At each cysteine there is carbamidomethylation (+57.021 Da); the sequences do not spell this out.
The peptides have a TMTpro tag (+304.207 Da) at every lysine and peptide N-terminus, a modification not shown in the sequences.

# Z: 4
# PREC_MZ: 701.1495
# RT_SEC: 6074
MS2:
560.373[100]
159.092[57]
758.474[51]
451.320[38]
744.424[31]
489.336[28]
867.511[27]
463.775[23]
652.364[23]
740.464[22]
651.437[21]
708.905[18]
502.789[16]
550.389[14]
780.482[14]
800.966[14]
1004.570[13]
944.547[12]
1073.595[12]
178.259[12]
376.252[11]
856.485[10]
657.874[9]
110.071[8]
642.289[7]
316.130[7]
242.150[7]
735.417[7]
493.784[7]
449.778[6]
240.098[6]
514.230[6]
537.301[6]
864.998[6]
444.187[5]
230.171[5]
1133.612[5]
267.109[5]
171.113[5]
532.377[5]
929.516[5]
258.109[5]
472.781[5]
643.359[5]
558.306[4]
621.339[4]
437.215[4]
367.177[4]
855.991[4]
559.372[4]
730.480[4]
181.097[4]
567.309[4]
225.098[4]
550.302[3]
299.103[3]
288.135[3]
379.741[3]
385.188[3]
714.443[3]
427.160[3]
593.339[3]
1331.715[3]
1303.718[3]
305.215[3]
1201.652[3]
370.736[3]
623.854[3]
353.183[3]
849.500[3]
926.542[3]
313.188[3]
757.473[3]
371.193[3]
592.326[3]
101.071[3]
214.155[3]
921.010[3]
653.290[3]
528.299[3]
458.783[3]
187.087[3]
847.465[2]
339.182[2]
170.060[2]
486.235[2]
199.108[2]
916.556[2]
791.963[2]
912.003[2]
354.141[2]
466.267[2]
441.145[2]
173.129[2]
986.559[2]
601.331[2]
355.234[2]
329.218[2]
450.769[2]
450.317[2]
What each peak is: 101.071 -> Q immonium | 110.071 -> H immonium | 159.092 -> W immonium | 171.113 -> LG internal | 181.097 -> PT-H2O internal | 199.108 -> PT internal | 214.155 -> QL-CO internal | 225.098 -> HS internal | 240.098 -> EQ-H2O internal | 242.150 -> QL internal | 258.109 -> EQ internal | 267.109 -> EH internal | 288.135 -> TW internal | 305.215 -> tag ion | 313.188 -> QLA internal | 316.130 -> WE internal | 353.183 -> EQL-H2O internal | 354.141 -> EHS internal | 355.234 -> LALG internal | 367.177 -> PTW-H2O internal | 371.193 -> EQL internal | 376.252 -> b1 | 385.188 -> PTW internal | 437.215 -> GLEH internal | 444.187 -> WEQ internal | 451.320 -> y1 | 489.336 -> b2 | 493.784 -> y6-H2O^2+ | 502.789 -> y6^2+ | 514.230 -> PTWE internal | 532.377 -> a3 | 550.389 -> y2 | 558.306 -> y7-H2O^2+ | 560.373 -> b3 | 567.309 -> y7^2+ | 623.854 -> y8^2+ | 642.289 -> PTWEQ internal | 643.359 -> y9-H2O^2+ | 651.437 -> y3 | 652.364 -> y9^2+ | 708.905 -> y10^2+ | 730.480 -> a5 | 735.417 -> y11-H2O^2+ | 740.464 -> b5-H2O | 744.424 -> y11^2+ | 758.474 -> b5 | 780.482 -> y4 | 791.963 -> y12-H2O^2+ | 800.966 -> y12^2+ | 849.500 -> y5-H2O | 855.991 -> y13-H2O^2+ | 856.485 -> y13-NH3^2+ | 864.998 -> y13^2+ | 867.511 -> y5 | 916.556 -> a6 | 921.010 -> y14-NH3^2+ | 926.542 -> b6-H2O | 929.516 -> y14^2+ | 944.547 -> b6 | 986.559 -> y6-H2O | 1004.570 -> y6 | 1073.595 -> b7 | 1133.612 -> y7 | 1201.652 -> b8 | 1303.718 -> y9
Call: ALAPTWEQLALGLEHSETVK [confident]
Precursor error: +2.4 ppm
Intensity explained: 84%
Backbone bonds with an ion: 18 of 19
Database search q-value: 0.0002
Protein: Thioredoxin domain-containing protein 5 (Txndc5, Q91W90)
Neutral mass: 2800.569 Da
Stretches of unproven order: P4-T5

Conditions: Taxonomy: Mus musculus. Digestion was done with trypsin. Note that the data were acquired on Orbitrap Fusion Lumos with HCD fragmentation.